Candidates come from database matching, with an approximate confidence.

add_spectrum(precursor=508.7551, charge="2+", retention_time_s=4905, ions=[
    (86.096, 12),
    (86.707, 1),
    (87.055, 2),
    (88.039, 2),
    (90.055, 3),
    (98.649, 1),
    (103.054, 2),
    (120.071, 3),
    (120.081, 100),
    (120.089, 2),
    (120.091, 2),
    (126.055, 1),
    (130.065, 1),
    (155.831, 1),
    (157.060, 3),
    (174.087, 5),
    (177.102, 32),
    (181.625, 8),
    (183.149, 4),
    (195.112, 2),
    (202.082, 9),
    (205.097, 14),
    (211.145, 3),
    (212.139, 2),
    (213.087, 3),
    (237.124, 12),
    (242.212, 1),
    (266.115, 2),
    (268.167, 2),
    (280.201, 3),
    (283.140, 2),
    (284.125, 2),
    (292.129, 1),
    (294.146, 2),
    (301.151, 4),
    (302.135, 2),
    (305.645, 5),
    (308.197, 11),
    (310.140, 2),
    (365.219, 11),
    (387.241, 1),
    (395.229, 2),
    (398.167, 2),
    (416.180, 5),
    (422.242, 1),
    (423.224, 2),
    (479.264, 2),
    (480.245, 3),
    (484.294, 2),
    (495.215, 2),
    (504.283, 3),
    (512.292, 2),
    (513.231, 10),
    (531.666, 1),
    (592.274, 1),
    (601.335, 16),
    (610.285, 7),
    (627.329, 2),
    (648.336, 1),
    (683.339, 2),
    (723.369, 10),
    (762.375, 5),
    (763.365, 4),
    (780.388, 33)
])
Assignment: NSVDPPIGFA
Estimated confidence: very high
Molecular formula: C46H69N11O15
Share of listed intensity explained: 86%
Cleavages seen: 8 of 9
Neutral mass: 1015.496 Da
Peak labels:
mz,ion
120.081,immonium F
780.388,b8
177.102,int. GF-CO
601.335,y6
205.097,int. GF
237.124,y2
86.096,immonium L/I
308.197,int. PPI
365.219,int. PPIG
723.369,b7
513.231,b5
202.082,b2
610.285,b6
762.375,b8-H2O
174.087,a2
416.180,b4
763.365,b8-NH3
183.149,int. PI-CO
301.151,b3
504.283,y5
213.087,int. DP
90.055,y1
211.145,int. PI
294.146,y3
310.140,int. DPP
195.112,int. PP
423.224,int. DPPI
283.140,b3-H2O
495.215,b5-H2O
302.135,int. SVD
87.055,a1
268.167,int. PIG
88.039,immonium D
284.125,b3-NH3
398.167,b4-H2O
592.274,b6-H2O

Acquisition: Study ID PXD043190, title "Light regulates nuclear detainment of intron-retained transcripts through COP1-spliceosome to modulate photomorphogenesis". Sample: Arabidopsis thaliana. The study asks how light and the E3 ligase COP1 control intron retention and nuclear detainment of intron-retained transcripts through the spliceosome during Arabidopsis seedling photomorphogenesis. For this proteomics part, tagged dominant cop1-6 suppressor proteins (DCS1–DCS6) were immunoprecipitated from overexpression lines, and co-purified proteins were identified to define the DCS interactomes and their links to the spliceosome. Experimental condition: genotype: DCS1 overexpression (YFP tag); treatment: immunoprecipitation bait DCS1 (YFP tag). Proteins were digested with trypsin. The instrument in this experiment was Orbitrap Fusion; ions were fragmented by HCD.